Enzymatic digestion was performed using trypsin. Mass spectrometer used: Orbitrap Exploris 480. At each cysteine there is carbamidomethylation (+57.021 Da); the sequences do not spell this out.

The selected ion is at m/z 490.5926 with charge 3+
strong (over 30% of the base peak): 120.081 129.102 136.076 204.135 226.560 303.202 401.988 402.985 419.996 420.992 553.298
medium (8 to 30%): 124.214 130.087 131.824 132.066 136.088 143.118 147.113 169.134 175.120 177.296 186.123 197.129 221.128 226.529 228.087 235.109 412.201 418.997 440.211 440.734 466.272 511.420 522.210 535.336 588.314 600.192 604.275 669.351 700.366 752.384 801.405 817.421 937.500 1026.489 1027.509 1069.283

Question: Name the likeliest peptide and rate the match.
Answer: KTPVGGETFSYVGK
Chance of being right: 0.99
Could also be: -

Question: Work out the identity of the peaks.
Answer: 120.081 -> imm(F); 129.102 -> y1-18; 130.087 -> y1-17; 136.076 -> imm(Y); 147.113 -> y1; 186.123 -> y2-18; 204.135 -> y2; 303.202 -> y3; 440.211 -> int(PVGGE); 466.272 -> y4; 553.298 -> y5; 669.351 -> b7; 700.366 -> y6; 752.384 -> b8-18; 801.405 -> y7; 1026.489 -> y10-18

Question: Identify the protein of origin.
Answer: Calnexin (DAEQUDRAFT_808914, A0A165T5L9, Daedalea quercina), residues 1047 to 1060; the same sequence is also encoded elsewhere (other genes: 1).

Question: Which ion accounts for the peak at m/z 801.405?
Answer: The peak at m/z 801.405 is the ion y7, which here means the last 7 residues (TFSYVGK), charge 1+.